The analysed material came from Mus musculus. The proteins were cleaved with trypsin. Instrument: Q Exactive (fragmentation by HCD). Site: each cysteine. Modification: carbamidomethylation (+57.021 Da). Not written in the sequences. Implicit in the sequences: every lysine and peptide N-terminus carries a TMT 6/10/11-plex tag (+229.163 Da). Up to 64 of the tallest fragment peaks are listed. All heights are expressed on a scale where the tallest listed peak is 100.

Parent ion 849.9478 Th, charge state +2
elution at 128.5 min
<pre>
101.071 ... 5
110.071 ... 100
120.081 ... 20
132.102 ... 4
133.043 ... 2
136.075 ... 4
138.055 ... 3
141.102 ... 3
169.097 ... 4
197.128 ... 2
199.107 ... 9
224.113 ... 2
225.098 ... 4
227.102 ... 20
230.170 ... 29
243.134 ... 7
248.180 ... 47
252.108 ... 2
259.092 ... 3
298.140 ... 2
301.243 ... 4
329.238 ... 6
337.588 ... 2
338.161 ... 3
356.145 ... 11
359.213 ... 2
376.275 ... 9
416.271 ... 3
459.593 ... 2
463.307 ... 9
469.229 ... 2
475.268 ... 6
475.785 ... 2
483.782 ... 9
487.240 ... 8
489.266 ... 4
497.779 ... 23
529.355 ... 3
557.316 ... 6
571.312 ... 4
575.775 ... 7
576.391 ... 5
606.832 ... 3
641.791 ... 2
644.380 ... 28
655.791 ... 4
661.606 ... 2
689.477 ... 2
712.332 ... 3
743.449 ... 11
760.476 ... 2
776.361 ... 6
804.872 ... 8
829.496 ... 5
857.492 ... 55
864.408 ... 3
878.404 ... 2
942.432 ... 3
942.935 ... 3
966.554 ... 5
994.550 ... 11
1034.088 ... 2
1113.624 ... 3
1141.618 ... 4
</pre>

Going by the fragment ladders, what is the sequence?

Precursor record: m/z 849.9478 | charge 2+ | neutral mass 1697.881 Da.

From a start of one proton (1.007), the b ions read from the N-terminal end:
b1 329.238: +328.231 = V with the terminal +229.16
b2 416.271: +87.033 = S
b3 529.355: +113.084 = L/I
b4 644.380: +115.025 = D
b5 743.449: +99.069 = V
b6 857.492: +114.043 = N
b7 994.550: +137.058 = H
b8 1141.618: +147.068 = F
Delta mass, final b ion to full peptide (MH+ minus water): 539.26 = a stretch of undetermined residues

Result: VSLDVNHF[539.26], incomplete where a mass is shown. Each L may be isoleucine.

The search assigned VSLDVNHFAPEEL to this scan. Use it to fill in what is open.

APEEL accounts for the 539.26 gap (calc. 539.259).
Whole peptide: calculated 1697.883 Da, measured 1697.881.

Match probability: 0.99
Annotation:
ion	m/z
y1	132.102
y4	487.240
b1	329.238
b2	416.271
b3	529.355
b4	644.380
b5	743.449
b6	857.492
b7	994.550
b7++	497.779
b8	1141.618
b8++	571.312
b9++	606.832
y2-H2O	243.134
y4-H2O	469.229
b7-NH3++	489.266
a1	301.243
a6	829.496
a7	966.554
a8	1113.624
AP-CO internal	141.102
AP internal	169.097
PE-CO internal	199.107
NH-CO internal	224.113
PE internal	227.102
NH internal	252.108
EE internal	259.092
APE internal	298.140
PEE internal	356.145
imm H	110.071
imm F	120.081
intact tag	230.170